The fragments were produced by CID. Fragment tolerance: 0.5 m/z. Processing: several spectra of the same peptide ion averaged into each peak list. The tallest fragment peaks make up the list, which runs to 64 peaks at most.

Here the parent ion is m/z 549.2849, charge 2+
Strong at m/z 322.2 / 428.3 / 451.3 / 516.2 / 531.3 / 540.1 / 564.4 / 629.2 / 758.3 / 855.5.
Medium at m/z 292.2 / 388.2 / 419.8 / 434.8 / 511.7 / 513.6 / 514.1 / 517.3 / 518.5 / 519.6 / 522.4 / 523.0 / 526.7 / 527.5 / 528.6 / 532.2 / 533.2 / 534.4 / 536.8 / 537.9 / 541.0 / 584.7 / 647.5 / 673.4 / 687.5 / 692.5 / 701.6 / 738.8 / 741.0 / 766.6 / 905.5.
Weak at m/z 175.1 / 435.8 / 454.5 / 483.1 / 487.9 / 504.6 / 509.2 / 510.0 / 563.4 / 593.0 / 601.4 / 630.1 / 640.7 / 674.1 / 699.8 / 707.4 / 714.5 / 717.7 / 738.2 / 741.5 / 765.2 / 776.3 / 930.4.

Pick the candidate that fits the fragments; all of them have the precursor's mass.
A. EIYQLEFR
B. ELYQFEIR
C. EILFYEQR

Option A: EIYQLEFR. Matches (b and y ions) = 10 for A, 6 for B and 3 for C.

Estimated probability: 0.99
Labelled peaks: y1 (175.1), y2 (322.2), y3 (451.3), y4 (564.4), y5 (692.5), y6 (855.5), y6++ (428.3), b4 (534.4), b5 (647.5), b6 (776.3), b3-H2O (388.2), b7-H2O (905.5), precursor-H2O++ (540.1)